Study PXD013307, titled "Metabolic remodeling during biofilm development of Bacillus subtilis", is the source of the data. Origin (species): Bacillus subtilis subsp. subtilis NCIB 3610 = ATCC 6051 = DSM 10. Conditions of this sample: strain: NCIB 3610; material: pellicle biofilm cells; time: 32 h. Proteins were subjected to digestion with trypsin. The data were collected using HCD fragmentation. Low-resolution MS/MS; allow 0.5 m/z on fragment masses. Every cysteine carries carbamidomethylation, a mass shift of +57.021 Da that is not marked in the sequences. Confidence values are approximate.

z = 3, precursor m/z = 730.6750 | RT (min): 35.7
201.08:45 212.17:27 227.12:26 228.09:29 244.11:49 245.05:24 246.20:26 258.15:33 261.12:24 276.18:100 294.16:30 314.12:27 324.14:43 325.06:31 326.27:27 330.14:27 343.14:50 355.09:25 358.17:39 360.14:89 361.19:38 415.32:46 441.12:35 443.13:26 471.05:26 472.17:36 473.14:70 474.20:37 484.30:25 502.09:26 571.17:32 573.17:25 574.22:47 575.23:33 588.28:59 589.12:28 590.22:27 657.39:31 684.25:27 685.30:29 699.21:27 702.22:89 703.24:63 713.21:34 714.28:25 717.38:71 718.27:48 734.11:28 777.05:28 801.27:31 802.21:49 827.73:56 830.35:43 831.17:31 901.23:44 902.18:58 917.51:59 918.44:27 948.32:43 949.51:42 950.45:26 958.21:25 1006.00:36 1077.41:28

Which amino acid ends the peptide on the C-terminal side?
Residue: lysine (K).

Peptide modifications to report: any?
The answer is no.

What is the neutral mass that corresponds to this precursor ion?
Neutral mass = 3 × (m/z − 1.00728) = 2189.003 Da.

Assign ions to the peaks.
b7 702.22, y3 360.14, y6 717.38, y4 473.14, y8 917.51, y5 588.28, b9 902.18, b15²⁺ 802.21, b4 415.32, y7 830.35, y2-H2O 228.09, y5 isotope 589.12, y8 isotope 918.44, b7-H2O 684.25, y6-H2O 699.21, b5 502.09, y2 246.20, b6 or b11²⁺ 573.17

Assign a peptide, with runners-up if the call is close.
LGEDSAEAEQDQSLEDINVK - secure

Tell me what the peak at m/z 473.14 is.
Identity of m/z 473.14: y4 - the last 4 residues (INVK), charge 1+.

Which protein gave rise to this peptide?
DNA polymerase I (polA, O34996), residues 287 to 306.